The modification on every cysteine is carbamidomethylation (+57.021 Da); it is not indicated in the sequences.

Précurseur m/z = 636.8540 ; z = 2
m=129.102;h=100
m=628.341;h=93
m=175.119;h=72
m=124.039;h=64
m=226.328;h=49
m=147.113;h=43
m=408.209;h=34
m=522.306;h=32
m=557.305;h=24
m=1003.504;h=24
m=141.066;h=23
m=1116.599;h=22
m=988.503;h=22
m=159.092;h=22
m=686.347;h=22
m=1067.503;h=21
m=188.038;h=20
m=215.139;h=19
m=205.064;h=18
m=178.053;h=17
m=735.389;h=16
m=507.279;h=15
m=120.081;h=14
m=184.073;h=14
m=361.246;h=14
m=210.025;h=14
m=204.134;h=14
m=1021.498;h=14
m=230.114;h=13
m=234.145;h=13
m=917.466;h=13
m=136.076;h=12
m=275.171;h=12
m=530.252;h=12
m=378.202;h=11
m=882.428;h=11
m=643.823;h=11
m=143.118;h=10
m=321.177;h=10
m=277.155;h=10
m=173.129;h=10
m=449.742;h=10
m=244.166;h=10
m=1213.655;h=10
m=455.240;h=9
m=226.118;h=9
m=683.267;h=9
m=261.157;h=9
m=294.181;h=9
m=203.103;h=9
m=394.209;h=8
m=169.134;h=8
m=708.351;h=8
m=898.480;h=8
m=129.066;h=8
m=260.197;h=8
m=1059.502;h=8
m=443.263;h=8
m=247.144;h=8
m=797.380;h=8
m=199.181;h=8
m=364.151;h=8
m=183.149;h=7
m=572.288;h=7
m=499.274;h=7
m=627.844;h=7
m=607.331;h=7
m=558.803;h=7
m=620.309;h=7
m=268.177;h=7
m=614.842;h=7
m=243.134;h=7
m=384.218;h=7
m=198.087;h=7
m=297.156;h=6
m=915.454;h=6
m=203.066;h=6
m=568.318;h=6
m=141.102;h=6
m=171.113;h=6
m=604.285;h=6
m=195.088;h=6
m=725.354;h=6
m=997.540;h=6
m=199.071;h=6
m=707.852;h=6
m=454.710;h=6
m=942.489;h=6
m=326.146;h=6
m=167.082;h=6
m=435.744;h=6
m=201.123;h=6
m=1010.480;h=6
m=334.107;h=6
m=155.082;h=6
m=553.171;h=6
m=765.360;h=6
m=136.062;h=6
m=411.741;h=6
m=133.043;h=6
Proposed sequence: RKAGPAWMVTR - near certain, 99%
Mods: none
Chemical formula: C56H93N19O13S
Theoretical neutral mass: 1271.6921 Da
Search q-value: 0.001
Protein's organism: Rattus norvegicus
Stretches of unproven order: G4-W7
Marked peaks:
- imm W, 159.092
- y1, 175.119
- internal AGP, 226.118
- b5-NH3^2, 247.144
- b2-NH3, 268.177
- internal AGPA, 297.156
- b7^2, 384.218
- b8^2, 449.742
- b9^2, 499.274
- y10^2, 558.803
- precursor-H2O^2, 627.844
- precursor-NH3^2, 628.341
- b8, 898.480
- y8, 917.466
- y9, 988.503
- b9, 997.540
- y10, 1116.599
Probably co-isolated: TEGHEEKPLPPAQSQTQEGGPAAGK (4+, m/z 636.81): y1 147.113, y2 204.134, y3 275.171, y5 443.263, y7 557.305, b6 683.267, y8 686.347, y10 915.454, b9 1021.498

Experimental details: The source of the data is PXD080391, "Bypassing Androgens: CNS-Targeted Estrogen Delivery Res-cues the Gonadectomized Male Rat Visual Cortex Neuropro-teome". The sample was prepared from Rattus norvegicus. Experimental condition: strain: Brown Norway; material: visual cortex; treatment: orchiectomy. The protease used was trypsin. The experiment used Orbitrap Exploris 480 as its mass spectrometer.